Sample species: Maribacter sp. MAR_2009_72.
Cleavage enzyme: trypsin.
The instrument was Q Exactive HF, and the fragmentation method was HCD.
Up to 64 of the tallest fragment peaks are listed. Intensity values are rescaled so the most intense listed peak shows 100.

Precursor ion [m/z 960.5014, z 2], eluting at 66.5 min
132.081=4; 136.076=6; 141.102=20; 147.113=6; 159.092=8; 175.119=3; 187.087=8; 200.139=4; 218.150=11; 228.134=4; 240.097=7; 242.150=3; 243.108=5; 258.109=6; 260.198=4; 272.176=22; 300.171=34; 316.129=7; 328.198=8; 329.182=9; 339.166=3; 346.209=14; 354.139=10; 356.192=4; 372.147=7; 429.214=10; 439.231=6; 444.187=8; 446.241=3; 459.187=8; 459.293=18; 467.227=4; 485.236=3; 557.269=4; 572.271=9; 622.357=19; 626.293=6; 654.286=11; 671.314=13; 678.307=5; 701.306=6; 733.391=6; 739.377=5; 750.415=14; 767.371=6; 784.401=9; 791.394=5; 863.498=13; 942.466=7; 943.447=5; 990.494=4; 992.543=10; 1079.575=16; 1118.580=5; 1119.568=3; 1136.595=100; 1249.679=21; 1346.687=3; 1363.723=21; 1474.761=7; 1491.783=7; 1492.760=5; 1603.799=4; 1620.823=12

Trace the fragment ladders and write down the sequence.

Taking the precursor at m/z 960.5014 with its charge of 2+, we get a neutral mass of 1918.988 Da.

y series | from C-terminus | start H2O + H+ (19.018):
y1 147.113: +128.095 = K
y2 218.150: +71.037 = A
y3 346.209: +128.059 = Q
y4 459.293: +113.084 = L/I
y5 622.357: +163.064 = Y
y6 750.415: +128.058 = Q
y7 863.498: +113.083 = L/I
y8 992.543: +129.045 = E
y9 1079.575: +87.032 = S
y10 1136.595: +57.020 = G
y11 1249.679: +113.084 = L/I
y12 1363.723: +114.044 = N
y13 1491.783: +128.060 = Q
y14 1620.823: +129.040 = E
From the final y ion to the whole peptide (MH+): 299.17 = tentatively L/I + W, order unknown

Start at 1.007 (a proton) and follow the b series from the N-terminus:
b2 300.171: +299.164 = tentatively L/I + W, order unknown
b3 429.214: +129.043 = E
b4 557.269: +128.055 = Q
b5 671.314: +114.045 = N
b6 784.401: +113.087 = L/I

That gives {299.164}EQNLGSELQYLQAK; these steps do not settle the rest. L stands for leucine or isoleucine, which have the same mass.

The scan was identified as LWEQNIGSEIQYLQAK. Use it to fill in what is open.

Gap 299.164 -> LW (299.163)
The whole peptide comes to 1918.979 Da, against 1918.988 measured.

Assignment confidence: almost certain, 99%
Identified fragments: Imm-Y (136.076), y1+ (147.113), Imm-W (159.092), y2-H2O+ (200.139), y2+ (218.150), internal NI (228.134), internal EQ-H2O (240.097), internal IQ (242.150), internal QN (243.108), internal EQ (258.109), a2+ (272.176), b2+ (300.171), internal WE (316.129), y3-H2O+ (328.198), y3-NH3+ (329.182), y3+ (346.209), internal QNI (356.192), b3+ (429.214), internal WEQ (444.187), y4+ (459.293), internal EQNI (485.236), b4+ (557.269), y5+ (622.357), b5-NH3+ (654.286), b5+ (671.314), y6-NH3+ (733.391), y6+ (750.415), b6-NH3+ (767.371), b6+ (784.401), y7+ (863.498), y8+ (992.543), y9+ (1079.575), y10-H2O+ (1118.580), y10-NH3+ (1119.568), y10+ (1136.595), y11+ (1249.679), y12-NH3+ (1346.687), y12+ (1363.723), y13-NH3+ (1474.761), y13+ (1491.783), y14-NH3+ (1603.799), y14+ (1620.823)